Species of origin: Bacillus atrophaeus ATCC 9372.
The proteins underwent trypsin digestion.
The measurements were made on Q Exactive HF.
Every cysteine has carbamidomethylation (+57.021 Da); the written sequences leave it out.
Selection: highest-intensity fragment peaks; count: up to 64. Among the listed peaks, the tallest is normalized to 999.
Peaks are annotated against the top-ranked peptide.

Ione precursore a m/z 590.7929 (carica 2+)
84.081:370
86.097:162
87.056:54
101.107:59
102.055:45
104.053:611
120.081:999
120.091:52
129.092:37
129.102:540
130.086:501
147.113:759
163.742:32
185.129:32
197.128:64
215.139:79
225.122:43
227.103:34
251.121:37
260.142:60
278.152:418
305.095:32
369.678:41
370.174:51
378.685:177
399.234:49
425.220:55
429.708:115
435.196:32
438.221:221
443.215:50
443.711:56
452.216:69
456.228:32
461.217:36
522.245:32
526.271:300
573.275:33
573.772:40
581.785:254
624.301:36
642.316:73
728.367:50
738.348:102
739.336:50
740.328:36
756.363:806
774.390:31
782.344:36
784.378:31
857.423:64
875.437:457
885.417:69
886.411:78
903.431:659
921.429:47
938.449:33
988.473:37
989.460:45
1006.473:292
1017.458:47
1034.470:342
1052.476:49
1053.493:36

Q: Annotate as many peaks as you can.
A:
ion	m/z
imm F	120.08
b6	756.36
y1	147.11
b7	903.43
imm M	104.05
y1-H2O	129.10
y1-NH3	130.09
a7	875.44
y2	278.15
imm K-NH3	84.08
b8	1034.47
y8 2+	526.27
a8	1006.47
parent-H2O 2+	581.79
b6 2+	378.69
imm L/I	86.10
b6-H2O	738.35
a2	215.14
b7-NH3	886.41
b5	642.32
b7-H2O	885.42
b7 2+	452.22
y2-H2O	260.14
imm K	101.11
y3	425.22
imm N	87.06
b6-NH3 2+	370.17
b7-H2O 2+	443.22
b6-NH3	739.34
a6	728.37
b3	399.23
y7-NH3	921.43
a1	102.06
b2-H2O	225.12
b6-H2O 2+	369.68
y6	782.34
y7-NH3 2+	461.22
y7	938.45

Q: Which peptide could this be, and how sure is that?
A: ELRENNFMK (confidence 0.99)

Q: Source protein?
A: Large ribosomal subunit protein uL14 (rplN, A0ABM5M3N6), residues 105 to 113.

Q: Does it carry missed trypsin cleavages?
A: 1 missed, following R3.

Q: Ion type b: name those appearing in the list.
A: b3, b5, b6, b7 and b8.